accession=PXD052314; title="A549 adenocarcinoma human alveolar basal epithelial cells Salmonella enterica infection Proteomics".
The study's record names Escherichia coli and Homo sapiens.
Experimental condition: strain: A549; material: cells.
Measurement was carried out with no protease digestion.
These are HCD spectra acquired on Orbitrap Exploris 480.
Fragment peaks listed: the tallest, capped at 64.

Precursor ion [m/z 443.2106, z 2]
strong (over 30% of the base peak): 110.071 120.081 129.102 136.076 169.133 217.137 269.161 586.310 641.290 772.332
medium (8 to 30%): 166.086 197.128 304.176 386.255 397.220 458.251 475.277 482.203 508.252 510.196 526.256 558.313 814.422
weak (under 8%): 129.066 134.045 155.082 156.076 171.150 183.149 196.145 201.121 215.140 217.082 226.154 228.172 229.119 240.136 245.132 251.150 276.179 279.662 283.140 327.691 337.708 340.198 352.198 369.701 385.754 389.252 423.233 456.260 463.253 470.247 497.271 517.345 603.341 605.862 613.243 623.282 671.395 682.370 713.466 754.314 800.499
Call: LMDEGAHL, 99%
Formula: C37H60N10O13S
From protein: UDP-glucose 6-dehydrogenase (UGDH, O60701)
Location: 357-364
Fragment assignments: y6 = 641.290; a2 = 217.137; y2 = 269.161; y7 = 772.332; immonium H = 110.071; y4 = 397.220; y5 = 526.256; y5-H2O = 508.252; b2 = 245.132; y6-H2O = 623.282; y2-H2O = 251.150; b7 = 754.314; y3 = 340.198